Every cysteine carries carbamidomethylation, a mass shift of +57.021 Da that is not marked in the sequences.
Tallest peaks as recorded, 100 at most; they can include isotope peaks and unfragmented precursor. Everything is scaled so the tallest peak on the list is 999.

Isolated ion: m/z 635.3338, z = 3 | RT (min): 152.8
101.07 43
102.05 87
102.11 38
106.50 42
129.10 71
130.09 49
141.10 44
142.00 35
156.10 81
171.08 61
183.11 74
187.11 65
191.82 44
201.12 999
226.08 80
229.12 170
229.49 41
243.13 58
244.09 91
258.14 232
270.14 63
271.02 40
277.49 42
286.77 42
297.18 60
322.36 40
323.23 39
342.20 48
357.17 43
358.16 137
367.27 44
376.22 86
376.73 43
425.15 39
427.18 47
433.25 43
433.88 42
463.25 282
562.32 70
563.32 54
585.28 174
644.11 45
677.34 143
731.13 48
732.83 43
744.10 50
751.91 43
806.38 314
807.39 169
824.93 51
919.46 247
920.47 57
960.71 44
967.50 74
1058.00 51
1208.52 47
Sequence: DIENLLSSLIEDVSTQK - 99%
Share of listed intensity explained: 71%
Bond coverage: 9 of 16
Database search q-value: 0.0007
Peak labels:
201.12,a_2
806.38,y_7
463.25,y_4
919.46,y_8
258.14,y_2-NH3
585.28,b_5
229.12,b_2
807.39,y_7 M+1
677.34,y_6
358.16,b_3
244.09,internal EN
102.05,E immonium
376.22,y_3
226.08,internal EN-H2O
967.50,b_9-H2O
129.10,y_1-H2O
562.32,y_5
187.11,internal VS
243.13,internal IE
920.47,y_8 M+1
563.32,y_5 M+1
130.09,y_1-NH3
101.07,Q immonium
357.17,internal IEN

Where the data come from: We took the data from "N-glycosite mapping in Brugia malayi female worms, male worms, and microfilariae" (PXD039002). The sample is from Brugia malayi. Sample details: material: whole worms; time: adult female; treatment: PNGase F deglycosylation in 18O water; extract: total tryptic peptides (no enrichment). The proteins had been digested by trypsin. Instrument: Q Exactive; fragmentation: HCD.